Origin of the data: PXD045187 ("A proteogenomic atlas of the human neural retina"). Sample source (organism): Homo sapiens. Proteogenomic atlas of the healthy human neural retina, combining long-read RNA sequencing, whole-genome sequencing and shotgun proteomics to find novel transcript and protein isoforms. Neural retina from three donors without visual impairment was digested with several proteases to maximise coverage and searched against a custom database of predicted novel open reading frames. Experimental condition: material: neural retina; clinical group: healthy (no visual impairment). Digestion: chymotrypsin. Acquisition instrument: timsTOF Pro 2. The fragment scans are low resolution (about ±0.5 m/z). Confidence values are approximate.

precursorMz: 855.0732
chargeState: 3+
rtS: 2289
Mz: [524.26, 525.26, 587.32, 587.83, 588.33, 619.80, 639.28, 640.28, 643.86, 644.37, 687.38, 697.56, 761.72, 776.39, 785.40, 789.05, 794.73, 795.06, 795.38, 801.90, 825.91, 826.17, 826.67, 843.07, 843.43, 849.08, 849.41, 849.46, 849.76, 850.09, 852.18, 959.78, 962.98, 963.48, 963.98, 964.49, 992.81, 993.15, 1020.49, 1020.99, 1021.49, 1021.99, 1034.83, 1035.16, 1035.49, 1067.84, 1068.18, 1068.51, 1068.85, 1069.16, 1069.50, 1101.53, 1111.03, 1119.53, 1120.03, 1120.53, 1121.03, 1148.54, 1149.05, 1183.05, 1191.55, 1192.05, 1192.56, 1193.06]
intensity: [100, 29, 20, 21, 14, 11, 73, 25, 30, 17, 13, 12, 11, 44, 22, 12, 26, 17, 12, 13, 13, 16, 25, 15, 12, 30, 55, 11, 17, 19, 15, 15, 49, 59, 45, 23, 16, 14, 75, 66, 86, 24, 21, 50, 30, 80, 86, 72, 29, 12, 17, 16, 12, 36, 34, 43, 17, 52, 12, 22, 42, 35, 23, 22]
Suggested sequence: NQIGAKFWEVISDEHGIDPTGSY
ID confidence: strong, 90%
Alternative assignments: none
Mods: none; Precursor mass error: -1.9 ppm; Cleavages seen: 7 of 22; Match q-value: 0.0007; Measured neutral mass: 2562.198 Da; Peptide ends: one end was not made by the enzyme
Labelled peaks: 524.26 [y(5)] | 639.28 [y(6)] | 643.86 [b(11)++] | 687.38 [b(12)++] | 963.48 [b(17)++] | 1020.49 [b(18)++] | 1119.53 [b(20)++] | 1148.54 [b(21)++] | 1191.55 [b(22)++] | 849.41 [prec-H2O+++] | 525.26 [y(5) isotope] | 640.28 [y(6) isotope]